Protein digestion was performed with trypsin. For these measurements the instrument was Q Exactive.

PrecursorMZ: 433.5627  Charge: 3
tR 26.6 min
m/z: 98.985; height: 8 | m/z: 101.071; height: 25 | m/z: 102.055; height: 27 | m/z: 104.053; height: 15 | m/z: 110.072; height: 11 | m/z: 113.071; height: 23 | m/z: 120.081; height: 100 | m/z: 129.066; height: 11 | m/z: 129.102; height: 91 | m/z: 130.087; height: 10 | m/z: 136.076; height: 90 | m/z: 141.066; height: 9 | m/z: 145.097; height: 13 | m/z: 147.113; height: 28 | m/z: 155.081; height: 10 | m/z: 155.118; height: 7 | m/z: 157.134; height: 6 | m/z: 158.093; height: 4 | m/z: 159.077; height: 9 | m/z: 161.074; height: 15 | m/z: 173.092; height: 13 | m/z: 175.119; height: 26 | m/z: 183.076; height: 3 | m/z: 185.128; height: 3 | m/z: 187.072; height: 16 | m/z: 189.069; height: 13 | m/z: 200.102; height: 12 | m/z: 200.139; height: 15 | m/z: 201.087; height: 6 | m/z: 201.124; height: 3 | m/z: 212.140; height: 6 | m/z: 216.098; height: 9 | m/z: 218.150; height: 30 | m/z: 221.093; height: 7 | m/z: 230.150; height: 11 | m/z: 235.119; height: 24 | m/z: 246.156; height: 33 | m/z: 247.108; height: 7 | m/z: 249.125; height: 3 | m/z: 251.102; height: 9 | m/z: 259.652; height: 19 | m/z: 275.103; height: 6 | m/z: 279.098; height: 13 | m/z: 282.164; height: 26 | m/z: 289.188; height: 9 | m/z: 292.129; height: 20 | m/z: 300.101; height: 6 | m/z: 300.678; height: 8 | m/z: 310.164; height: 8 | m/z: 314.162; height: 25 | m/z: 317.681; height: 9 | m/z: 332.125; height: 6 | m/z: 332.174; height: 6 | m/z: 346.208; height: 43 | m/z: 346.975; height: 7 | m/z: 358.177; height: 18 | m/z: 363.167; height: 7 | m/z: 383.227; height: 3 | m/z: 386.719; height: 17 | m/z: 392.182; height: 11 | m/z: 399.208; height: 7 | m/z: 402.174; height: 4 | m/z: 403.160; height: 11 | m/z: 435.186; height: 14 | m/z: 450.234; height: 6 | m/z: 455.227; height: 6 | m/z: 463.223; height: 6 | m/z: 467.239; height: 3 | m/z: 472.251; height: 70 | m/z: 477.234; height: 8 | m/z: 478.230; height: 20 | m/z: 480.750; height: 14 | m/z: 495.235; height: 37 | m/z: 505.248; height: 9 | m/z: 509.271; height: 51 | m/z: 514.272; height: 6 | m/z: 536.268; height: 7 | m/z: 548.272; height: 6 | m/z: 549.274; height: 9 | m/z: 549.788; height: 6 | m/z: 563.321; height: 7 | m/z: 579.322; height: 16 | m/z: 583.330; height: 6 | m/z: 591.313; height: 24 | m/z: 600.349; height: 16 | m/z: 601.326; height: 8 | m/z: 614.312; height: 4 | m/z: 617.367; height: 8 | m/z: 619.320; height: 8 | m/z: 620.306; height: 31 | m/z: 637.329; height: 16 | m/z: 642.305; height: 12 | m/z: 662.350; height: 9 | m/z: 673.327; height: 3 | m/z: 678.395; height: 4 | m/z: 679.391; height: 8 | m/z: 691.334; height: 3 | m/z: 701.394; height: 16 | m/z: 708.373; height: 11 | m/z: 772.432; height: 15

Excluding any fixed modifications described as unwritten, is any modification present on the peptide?
No.

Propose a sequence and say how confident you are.
AKDYLAQYGAAK - 99%

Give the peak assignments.
immonium Q 101.071, y1-H2O+ 129.102, y1-NH3+ 130.087, immonium Y 136.076, y3++ 145.097, y1+ 147.113, internal GAA 200.102, b2+ 200.139, y2-NH3+ 201.124, y2+ 218.150, y3+ 289.188, internal YGA 292.129, y4+ 346.208, internal AQY 363.167, internal DYL 392.182, a4+ 450.234, b4+ 478.230, y5+ 509.271, a5+ 563.321, b5+ 591.313, y6-NH3+ 620.306, y6+ 637.329, b6+ 662.350, y7-NH3+ 691.334, y7+ 708.373

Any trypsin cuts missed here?
Missed after K2; count 1.